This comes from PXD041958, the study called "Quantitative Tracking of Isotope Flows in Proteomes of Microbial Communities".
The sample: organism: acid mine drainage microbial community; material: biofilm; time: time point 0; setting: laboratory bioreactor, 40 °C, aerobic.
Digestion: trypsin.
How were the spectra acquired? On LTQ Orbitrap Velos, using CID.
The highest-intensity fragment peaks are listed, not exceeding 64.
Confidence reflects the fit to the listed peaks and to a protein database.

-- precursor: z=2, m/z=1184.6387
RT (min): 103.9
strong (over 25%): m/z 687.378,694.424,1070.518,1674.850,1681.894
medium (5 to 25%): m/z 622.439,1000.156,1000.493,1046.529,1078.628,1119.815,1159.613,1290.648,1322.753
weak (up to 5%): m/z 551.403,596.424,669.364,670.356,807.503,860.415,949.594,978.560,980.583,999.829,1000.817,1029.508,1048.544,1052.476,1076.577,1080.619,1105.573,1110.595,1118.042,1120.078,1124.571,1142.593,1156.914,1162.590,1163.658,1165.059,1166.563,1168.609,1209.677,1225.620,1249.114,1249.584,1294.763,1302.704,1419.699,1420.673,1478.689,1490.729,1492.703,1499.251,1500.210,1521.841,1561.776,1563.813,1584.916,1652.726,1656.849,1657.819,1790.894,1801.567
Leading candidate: IRVPIDLAAEMLPFDAAAGEIR [very likely]
Molecular formula: C106H174N28O31S
Calculated mass: 2367.2621 Da
Precursor mass error: +0.3 ppm
Explained intensity: 76%
Bonds covered: 8 of 21
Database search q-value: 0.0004
Neutral mass: 2367.263 Da
Explained peaks:
b6	694.424
y7	687.378
y16	1674.850
b15	1681.894
y10	1046.529
y12	1290.648
b12	1322.753
b10	1078.628
y11	1159.613
y14	1490.729
y15	1561.776
b11	1209.677
y16-NH3	1657.819
y16-H2O	1656.849
y13	1419.699
b7	807.503
b9	949.594
a12	1294.763
y7-NH3	670.356
y10-NH3	1029.508
y7-H2O	669.364
y11-NH3	1142.593